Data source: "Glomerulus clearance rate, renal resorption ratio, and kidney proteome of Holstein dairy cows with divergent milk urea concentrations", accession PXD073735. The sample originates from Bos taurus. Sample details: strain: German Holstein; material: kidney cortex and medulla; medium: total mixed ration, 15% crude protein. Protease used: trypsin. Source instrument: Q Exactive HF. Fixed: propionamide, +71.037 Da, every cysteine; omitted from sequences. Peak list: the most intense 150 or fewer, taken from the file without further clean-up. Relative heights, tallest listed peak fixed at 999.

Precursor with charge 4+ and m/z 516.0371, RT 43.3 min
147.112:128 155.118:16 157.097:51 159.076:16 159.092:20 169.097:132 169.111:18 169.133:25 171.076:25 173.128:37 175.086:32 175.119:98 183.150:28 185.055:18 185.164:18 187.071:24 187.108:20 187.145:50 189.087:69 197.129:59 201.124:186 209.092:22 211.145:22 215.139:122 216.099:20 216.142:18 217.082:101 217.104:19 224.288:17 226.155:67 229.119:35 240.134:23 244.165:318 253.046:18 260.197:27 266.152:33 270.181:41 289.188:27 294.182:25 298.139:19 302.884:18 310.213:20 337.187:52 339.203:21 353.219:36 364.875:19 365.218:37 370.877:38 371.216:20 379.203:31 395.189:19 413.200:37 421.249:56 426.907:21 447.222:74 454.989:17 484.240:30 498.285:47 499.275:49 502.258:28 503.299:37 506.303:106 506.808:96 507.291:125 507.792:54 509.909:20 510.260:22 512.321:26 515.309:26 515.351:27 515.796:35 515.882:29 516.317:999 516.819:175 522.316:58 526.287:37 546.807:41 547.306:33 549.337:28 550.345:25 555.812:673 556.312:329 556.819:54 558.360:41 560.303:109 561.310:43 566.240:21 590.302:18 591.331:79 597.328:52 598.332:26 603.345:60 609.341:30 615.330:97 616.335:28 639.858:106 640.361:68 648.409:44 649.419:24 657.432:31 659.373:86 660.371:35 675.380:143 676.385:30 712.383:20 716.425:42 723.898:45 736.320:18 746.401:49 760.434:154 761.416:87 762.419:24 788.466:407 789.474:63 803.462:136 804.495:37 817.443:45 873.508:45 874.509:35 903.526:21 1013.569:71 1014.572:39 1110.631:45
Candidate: SELTLAPAPAPPVAHSPLHR (0.99)
Modifications: none; Chemical formula: C93H149N27O26; Calculated mass: 2060.1167 Da; Matched intensity: 37%; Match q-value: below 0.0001; Neutral mass: 2060.119 Da
Peaks accounted for: y1 (175.119); a2 (189.087); b2 (217.082); int(APA) (240.134); int(PAP) (266.152); int(PPV) (294.182); int(APAP) (337.187); int(LAPA) (353.219); int(APPV) (365.218); y10^3 (370.877); b4-18 (413.200); y12^3 (426.907); y9-18^2 (498.285); y9^2 (507.291); y9^2 isotope (507.792); y4 (522.316); b5-18 (526.287); y10-18^2 (546.807); y10-18^2 isotope (547.306); y10^2 (555.812); y10^2 isotope (556.312); y10^2 2nd isotope (556.819); y11^2 (591.331); b6-18 (597.328); b6-18 isotope (598.332); y5 (609.341); b6 (615.330); b6 isotope (616.335); y12^2 (639.858); y12^2 isotope (640.361); y13^2 (675.380); b7 (712.383); y14^2 (723.898); y6 (746.401); b16-18^2 (761.416); y7 (817.443); y9 (1013.569); y9 isotope (1014.572); y10 (1110.631)
Likely also present: GVITVLGQDK/2 at m/z 515.30, with y1 (147.112); b2 (157.097); b3 (270.181); y4 (447.222); y5 (560.303); y6 (659.373); y8 (873.508)